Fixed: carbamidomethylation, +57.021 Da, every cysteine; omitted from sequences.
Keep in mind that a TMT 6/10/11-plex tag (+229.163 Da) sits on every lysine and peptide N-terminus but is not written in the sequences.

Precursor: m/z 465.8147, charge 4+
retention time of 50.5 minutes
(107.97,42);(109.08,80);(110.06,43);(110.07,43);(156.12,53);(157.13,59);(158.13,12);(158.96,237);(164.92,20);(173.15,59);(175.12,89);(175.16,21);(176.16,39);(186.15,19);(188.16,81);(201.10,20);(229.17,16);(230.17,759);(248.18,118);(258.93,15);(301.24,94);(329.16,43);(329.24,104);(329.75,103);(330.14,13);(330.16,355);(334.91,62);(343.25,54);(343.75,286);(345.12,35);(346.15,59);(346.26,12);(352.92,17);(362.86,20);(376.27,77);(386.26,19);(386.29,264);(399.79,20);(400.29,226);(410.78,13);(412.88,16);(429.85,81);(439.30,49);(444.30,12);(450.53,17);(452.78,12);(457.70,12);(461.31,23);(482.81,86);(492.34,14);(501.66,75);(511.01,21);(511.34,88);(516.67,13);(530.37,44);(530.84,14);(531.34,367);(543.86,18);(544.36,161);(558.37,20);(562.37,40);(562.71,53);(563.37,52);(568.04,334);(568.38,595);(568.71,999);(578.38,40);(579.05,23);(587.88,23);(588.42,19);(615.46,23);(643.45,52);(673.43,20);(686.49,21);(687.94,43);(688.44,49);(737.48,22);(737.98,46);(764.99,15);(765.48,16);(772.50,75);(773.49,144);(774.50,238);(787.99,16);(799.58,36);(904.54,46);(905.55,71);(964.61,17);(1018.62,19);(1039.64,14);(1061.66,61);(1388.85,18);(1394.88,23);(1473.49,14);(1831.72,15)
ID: VKLPSGSKK - confident
PTMs: only the fixed ones
Molecular formula: C74[13C]16H158N16[15N]4O20
Monoisotopic mass: 1859.2379 Da
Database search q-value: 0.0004
Measured neutral mass: 1859.230 Da
Order not shown by the fragments: S7-K8
Annotated peaks:
- 230.17: tag ion
- 301.24: a1
- 329.24: b1
- 343.75: b2^2
- 376.27: y1
- 400.29: b3^2
- 410.78: y3^2
- 439.30: y4^2
- 461.31: p-18^4
- 482.81: y5^2
- 492.34: b5^2
- 511.34: y8^3
- 531.34: y6^2
- 587.88: y7^2
- 686.49: b2
- 799.58: b3
- 964.61: y5
- 1061.66: y6

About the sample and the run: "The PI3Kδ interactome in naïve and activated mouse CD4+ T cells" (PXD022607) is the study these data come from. Species of origin: Mus musculus. Experimental condition: material: CD4+ T cell blasts; extract: streptavidin affinity purification; mixed: p110δ-AviTag vs control pull-down, unstimulated vs TCR-stimulated. The digest was prepared with trypsin. Instrument: Q Exactive Plus (fragmentation by HCD).